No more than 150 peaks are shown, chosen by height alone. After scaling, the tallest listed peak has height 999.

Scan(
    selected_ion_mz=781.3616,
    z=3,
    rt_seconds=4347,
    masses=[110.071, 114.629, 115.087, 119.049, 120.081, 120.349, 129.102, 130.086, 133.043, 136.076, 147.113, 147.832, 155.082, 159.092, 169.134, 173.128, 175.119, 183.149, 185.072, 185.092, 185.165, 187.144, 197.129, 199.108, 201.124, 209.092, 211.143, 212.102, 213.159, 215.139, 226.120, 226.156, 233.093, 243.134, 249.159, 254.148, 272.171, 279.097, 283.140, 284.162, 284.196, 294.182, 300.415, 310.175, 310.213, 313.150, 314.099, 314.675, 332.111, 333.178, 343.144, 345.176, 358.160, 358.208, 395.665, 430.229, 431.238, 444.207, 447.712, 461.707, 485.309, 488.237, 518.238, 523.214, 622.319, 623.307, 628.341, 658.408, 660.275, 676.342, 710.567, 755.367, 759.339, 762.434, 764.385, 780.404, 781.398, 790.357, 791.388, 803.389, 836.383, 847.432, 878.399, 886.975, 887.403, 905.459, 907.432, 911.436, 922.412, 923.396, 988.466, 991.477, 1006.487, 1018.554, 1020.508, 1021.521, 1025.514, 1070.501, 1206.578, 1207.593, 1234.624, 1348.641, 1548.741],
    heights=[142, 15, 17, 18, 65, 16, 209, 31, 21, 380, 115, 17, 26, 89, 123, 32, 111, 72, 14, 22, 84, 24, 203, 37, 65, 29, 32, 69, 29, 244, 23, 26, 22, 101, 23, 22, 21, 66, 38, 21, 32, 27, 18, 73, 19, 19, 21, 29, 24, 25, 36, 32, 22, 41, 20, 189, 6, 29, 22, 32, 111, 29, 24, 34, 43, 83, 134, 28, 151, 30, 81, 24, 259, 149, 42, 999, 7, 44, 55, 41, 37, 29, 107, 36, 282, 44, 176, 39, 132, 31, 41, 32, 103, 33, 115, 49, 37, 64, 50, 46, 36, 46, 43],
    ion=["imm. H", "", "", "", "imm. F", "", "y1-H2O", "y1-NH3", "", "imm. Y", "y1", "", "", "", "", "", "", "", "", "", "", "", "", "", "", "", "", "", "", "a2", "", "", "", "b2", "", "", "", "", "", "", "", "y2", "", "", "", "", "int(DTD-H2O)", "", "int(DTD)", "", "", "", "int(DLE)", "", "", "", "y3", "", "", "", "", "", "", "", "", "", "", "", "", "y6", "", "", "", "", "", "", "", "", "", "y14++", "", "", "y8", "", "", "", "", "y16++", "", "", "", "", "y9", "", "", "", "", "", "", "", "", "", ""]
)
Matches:
1. ELYDTDLEEDLKSDTSGHFK: near certain
Modifications: none; Precursor error: +1.4 ppm; Explained intensity: 23%; Cleavages seen: 9 of 19; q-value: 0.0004; Protein match: Annexin (LOC409533, A0A7M7TFN0); Protein's organism: Apis mellifera; Order taken from the database: E1-L2, Y3-D4, T5-D6, L7-L11, S13-D14, T15-G17

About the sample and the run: The sample is from Apis mellifera. Proteolytic enzyme: trypsin. Mass spectrometer: Q Exactive.